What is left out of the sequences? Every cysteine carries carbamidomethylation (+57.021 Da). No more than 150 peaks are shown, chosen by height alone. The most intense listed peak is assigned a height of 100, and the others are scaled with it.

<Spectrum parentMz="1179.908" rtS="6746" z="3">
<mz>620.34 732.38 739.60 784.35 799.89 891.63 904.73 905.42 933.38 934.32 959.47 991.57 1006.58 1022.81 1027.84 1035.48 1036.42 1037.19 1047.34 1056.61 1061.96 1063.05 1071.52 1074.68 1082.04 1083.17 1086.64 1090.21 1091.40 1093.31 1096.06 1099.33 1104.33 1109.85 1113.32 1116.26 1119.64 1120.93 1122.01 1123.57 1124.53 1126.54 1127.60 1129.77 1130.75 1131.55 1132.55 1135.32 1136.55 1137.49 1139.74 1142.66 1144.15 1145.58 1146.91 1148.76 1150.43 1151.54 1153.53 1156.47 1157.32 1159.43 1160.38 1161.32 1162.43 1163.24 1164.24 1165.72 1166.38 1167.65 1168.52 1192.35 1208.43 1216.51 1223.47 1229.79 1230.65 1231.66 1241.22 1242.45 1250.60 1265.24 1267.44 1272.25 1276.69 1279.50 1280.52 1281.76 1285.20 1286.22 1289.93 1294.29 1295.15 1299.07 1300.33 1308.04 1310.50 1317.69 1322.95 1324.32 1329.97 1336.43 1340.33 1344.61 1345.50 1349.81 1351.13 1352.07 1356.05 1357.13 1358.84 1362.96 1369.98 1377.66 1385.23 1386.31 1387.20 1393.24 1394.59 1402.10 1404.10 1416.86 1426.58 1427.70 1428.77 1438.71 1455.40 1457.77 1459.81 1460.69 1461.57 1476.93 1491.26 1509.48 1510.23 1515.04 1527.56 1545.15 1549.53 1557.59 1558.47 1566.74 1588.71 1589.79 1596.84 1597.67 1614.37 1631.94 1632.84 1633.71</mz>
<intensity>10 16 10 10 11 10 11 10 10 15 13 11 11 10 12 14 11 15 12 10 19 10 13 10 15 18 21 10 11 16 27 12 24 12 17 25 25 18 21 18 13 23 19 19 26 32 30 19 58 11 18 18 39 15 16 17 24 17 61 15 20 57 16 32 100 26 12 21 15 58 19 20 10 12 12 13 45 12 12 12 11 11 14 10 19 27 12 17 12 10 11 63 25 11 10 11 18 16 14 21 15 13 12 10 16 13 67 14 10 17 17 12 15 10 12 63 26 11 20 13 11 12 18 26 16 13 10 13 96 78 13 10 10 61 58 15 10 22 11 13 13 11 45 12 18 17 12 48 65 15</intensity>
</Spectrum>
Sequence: FQSSAVM(+15.99)ALQEASEAYLVGLFEDTNLCAIHAK(+8.01)
Estimated confidence: 99%
Next best: -
PTMs: oxidation on M7 and a heavy SILAC label on K32
Chemical formula: C149[13C]6H241N37[15N]2O51S2
Theoretical neutral mass: 3536.7047 Da
Backbone bonds with an ion: 12 of 31
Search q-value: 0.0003
Neutral mass: 3536.702 Da
Peak assignments: b6 = 620.34, y9 = 1035.48, y9 isotope = 1036.42, b20^2+ = 1056.61, y19^2+ = 1086.64, y10 = 1150.43, y10 isotope = 1151.54, y21^2+ = 1165.72, b11 = 1208.43, y11 or b12 = 1279.50, y23^2+ = 1294.29, y25^2+ = 1386.31, y12 = 1426.58, y26^2+ = 1459.81, y27^2+ = 1509.48, b15 = 1566.74, y29^2+ or b29^2+ = 1588.71, y14 = 1596.84, y14 isotope = 1597.67, y30^2+ = 1631.94

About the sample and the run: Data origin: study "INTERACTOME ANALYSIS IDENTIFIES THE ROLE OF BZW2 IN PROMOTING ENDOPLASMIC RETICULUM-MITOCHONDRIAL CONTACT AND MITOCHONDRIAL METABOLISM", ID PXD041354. Sampled organism(s): Homo sapiens. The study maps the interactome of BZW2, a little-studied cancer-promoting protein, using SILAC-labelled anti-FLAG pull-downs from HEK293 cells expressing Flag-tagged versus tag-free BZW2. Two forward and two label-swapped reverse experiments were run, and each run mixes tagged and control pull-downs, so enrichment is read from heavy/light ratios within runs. Conditions of this sample: strain: HEK293; material: cells; genotype: stable BZW2 expression; extract: anti-FLAG immunoprecipitation. Cleaved with trypsin. Fragmentation: CID; instrument: Orbitrap Fusion. Fragment tolerance: 0.5 m/z.